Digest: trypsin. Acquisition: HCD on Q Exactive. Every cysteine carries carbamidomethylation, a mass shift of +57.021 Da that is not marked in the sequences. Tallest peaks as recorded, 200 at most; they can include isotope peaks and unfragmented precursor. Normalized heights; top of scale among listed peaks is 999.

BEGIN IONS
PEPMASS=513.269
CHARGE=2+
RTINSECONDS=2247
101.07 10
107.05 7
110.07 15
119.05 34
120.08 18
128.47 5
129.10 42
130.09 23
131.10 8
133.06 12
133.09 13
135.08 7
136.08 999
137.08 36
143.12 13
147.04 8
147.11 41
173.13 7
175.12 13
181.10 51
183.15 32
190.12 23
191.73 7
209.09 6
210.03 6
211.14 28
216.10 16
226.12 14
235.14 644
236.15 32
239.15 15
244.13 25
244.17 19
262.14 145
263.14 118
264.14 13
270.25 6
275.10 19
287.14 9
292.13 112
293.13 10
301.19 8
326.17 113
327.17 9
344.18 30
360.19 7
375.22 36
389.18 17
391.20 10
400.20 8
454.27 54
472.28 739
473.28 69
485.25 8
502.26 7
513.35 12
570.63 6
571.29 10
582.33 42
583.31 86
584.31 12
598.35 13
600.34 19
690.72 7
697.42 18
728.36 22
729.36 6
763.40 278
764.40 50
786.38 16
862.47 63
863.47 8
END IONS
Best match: YVYQPLDK, probability 99%
Modifications: none; Calculated monoisotopic mass: 1024.5229 Da; Share of listed intensity explained: 88%; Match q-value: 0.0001; Measured neutral mass: 1024.523 Da; Residues whose order the peaks leave open: none
Peaks accounted for: 147.11 y_1, 262.14 y_2, 375.22 y_3, 472.28 y_4, 600.34 y_5, 763.40 y_6, 862.47 y_7, 263.14 b_2, 129.10 y_1-H2O, 130.09 y_1-NH3, 244.13 y_2-H2O, 454.27 y_4-H2O, 582.33 y_5-H2O, 583.31 y_5-NH3, 235.14 a_2, 183.15 int PL-CO, 211.14 int PL, 226.12 int QP, 292.13 int YQ, 326.17 int PLD, 389.18 int YQP, 391.20 int VYQ, 502.26 int YQPL, 101.07 immonium Q, 136.08 immonium Y, 137.08 immonium Y M+1, 236.15 a_2 M+1, 293.13 int YQ M+1, 473.28 y_4 M+1, 584.31 y_5-NH3 M+1, 764.40 y_6 M+1, 863.47 y_7 M+1